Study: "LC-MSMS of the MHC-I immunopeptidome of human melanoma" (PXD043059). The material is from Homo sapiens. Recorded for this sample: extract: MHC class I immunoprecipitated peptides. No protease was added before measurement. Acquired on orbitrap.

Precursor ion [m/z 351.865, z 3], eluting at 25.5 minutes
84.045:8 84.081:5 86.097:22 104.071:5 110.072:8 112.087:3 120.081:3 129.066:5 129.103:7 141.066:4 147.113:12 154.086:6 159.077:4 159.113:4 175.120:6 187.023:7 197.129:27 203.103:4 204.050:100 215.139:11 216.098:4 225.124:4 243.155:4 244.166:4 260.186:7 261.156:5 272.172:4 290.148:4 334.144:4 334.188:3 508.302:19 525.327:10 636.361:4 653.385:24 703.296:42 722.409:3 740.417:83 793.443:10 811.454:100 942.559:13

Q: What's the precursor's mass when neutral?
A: The calculation (m/z − 1.00728) × 3 returns 1052.573 Da.

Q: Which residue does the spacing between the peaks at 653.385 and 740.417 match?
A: Measured gap 87.032 versus residue mass 87.032: a match to serine (S).

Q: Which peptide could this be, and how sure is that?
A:
#1 ELASGAPRPR - 99%

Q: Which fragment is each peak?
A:
* 84.045 = Imm-E-H2O
* 86.097 = Imm-L/I
* 112.087 = Imm-R-NH3
* 129.066 = internal GA
* 141.066 = internal AS-H2O
* 159.077 = internal AS
* 175.120 = y1
* 215.139 = a2
* 216.098 = internal ASG
* 225.124 = b2-H2O
* 272.172 = y2
* 508.302 = y4-NH3
* 525.327 = y4
* 636.361 = y6-NH3
* 653.385 = y6
* 722.409 = y7-H2O
* 740.417 = y7
* 793.443 = y8-H2O
* 811.454 = y8

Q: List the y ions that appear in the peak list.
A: y1, y2, y4, y6, y7 and y8.

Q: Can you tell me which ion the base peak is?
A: What appears at m/z 811.454 is y8, namely the last 8 residues (ASGAPRPR), charge 1+.

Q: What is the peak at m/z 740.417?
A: m/z 740.417: y7, the last 7 residues (SGAPRPR), charge 1+.